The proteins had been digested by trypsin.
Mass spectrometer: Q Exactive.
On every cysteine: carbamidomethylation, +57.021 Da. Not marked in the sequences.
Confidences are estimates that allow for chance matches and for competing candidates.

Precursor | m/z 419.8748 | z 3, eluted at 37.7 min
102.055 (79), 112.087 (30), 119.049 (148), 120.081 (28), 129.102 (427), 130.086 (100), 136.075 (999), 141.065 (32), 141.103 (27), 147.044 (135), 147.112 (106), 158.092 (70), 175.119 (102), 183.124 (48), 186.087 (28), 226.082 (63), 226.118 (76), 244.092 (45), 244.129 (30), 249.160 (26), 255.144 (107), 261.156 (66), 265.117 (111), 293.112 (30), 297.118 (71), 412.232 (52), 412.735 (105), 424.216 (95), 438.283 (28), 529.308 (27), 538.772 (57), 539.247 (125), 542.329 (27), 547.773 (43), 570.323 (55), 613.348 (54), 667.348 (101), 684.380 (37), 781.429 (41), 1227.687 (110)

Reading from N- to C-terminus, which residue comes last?
The residue is lysine (K).

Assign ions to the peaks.
imm E at 102.06; y1-H2O at 129.10; y1-NH3 at 130.09; imm Y at 136.08; y1 at 147.11; int(NA-CO) at 158.09; int(NA) at 186.09; int(EN-H2O) at 226.08; int(EN) at 244.09; y2-NH3 at 244.13; y2 at 261.16; a2 at 265.12; b2 at 293.11; y3 at 424.22; y9-H2O^2 at 538.77; y4 at 539.25; y9^2 at 547.77; y5 at 667.35

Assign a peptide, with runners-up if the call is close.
{"YENALKDYNK": "99%"}